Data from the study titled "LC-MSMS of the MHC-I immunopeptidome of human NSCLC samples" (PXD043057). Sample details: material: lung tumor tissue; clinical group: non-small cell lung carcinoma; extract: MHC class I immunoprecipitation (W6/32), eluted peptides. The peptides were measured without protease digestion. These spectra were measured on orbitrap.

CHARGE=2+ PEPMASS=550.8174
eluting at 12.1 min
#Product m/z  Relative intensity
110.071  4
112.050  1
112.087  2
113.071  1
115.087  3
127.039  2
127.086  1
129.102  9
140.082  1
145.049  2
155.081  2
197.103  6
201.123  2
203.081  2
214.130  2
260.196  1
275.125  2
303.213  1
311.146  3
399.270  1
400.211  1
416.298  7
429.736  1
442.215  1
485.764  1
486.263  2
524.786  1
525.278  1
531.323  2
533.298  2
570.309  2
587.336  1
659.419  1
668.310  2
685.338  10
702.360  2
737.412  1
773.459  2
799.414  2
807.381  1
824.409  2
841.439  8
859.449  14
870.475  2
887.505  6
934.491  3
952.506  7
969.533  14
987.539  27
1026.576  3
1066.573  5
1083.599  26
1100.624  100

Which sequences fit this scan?
GRNNKDRKL, probability 99%

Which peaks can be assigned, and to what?
- p, 1100.624
- b8, 969.533
- b6, 685.338
- b7, 841.439
- y3, 416.298
- b8-NH3, 952.506
- y7, 887.505
- b2-NH3, 197.103
- y8-NH3, 1026.576
- b3-NH3, 311.146
- y7-NH3, 870.475
- y4, 531.323
- b7-NH3, 824.409
- b2, 214.130
- y6, 773.459
- immonium R-NH3, 112.087
- b5, 570.309
- b6-NH3, 668.310
- y3-NH3, 399.270
- y2, 260.196
- b4, 442.215
- y5, 659.419

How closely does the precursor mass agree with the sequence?
Computed m/z 550.8178, giving -0.7 ppm error.